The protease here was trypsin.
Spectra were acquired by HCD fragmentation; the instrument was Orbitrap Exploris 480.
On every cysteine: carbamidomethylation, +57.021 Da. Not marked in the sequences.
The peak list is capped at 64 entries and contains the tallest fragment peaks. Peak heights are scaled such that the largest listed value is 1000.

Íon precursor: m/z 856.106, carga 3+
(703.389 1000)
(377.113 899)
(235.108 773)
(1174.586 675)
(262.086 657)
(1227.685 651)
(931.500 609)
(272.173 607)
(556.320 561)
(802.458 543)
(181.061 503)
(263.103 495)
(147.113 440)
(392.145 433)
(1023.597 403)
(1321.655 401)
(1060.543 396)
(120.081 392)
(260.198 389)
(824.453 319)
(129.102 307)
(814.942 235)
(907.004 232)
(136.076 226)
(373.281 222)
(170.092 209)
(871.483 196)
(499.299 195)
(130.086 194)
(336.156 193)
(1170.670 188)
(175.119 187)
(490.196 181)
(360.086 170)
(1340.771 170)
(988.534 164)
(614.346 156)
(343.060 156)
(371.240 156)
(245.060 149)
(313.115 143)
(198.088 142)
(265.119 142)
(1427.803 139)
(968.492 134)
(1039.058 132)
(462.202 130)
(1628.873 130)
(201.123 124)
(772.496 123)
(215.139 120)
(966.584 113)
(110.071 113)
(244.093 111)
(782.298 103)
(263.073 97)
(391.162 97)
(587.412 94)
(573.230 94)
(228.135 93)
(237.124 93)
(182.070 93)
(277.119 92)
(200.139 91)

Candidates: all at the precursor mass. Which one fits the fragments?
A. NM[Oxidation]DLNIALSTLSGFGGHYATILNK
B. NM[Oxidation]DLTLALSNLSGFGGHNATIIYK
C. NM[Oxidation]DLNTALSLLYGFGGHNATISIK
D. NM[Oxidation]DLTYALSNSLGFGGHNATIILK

Answer: D, NM[Oxidation]DLTYALSNSLGFGGHNATIILK. Matched b and y ions per candidate: 5 for A, 6 for B, 7 for C and 20 for D.

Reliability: 99%
Explained peaks: {"b3": 377.113, "int YA": 235.108, "b2": 262.086, "y12": 1227.685, "y1": 147.113, "y10": 1023.597, "immonium F": 120.081, "y2": 260.198, "y1-H2O": 129.102, "y16++": 814.942, "y18++": 907.004, "immonium Y": 136.076, "y3": 373.281, "y17++": 871.483, "y1-NH3": 130.086, "int TYA": 336.156, "y11": 1170.670, "b4": 490.196, "b3-NH3": 360.086, "y13": 1340.771, "y19++": 988.534, "y12++": 614.346, "b2-NH3": 245.060, "b3-CH4SO": 313.115, "b2-CH4SO": 198.088, "int TY": 265.119, "y14": 1427.803, "y20++": 1039.058, "a4": 462.202, "y16": 1628.873, "int LS": 201.123, "y7": 772.496, "int LT": 215.139, "immonium H": 110.071, "y5": 587.412, "b5-H2O": 573.230, "int TY-CO": 237.124}
Probable co-eluting peptide: DFEFNEEVFGGAVPR, charge 2, m/z 856.90; its peaks: y1 175.119, b2 263.103, y2 272.173, y3 371.240, b3 392.145, y5 499.299, y6 556.320, y7 703.389, b6 782.298, y8 802.458, y9 931.500, y10 1060.543, y11 1174.586, y12 1321.655